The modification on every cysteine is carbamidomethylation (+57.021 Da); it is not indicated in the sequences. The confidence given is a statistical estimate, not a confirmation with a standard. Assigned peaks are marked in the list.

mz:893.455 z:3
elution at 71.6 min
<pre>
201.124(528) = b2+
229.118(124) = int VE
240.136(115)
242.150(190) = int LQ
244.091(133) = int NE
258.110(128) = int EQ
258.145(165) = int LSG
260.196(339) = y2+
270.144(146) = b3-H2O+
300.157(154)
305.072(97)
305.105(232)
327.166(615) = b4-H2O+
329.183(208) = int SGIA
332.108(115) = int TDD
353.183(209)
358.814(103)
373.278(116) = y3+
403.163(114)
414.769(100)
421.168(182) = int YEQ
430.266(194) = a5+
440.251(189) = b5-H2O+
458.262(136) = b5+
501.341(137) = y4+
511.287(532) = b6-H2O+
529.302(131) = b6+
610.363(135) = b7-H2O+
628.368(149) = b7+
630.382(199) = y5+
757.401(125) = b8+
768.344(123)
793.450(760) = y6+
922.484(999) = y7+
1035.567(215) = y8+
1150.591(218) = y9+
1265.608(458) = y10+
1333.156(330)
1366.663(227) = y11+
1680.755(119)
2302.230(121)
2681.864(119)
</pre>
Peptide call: SLSGIAVELQANETDDIEYEQIIK (very strong)
Modified residues: none; Elemental formula: C116H188N28O44; Monoisotopic mass: 2677.3334 Da; Matched intensity: 80%; Taxon: Sordaria macrospora; Precursor neutral mass: 2677.343 Da

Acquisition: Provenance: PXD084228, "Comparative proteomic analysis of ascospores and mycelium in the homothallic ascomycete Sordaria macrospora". organism=Sordaria macrospora. Sample conditions: genotype: wild type; medium: SWG medium. For digestion, trypsin was used. The instrument in this experiment was Q Exactive HF; ions were fragmented by HCD.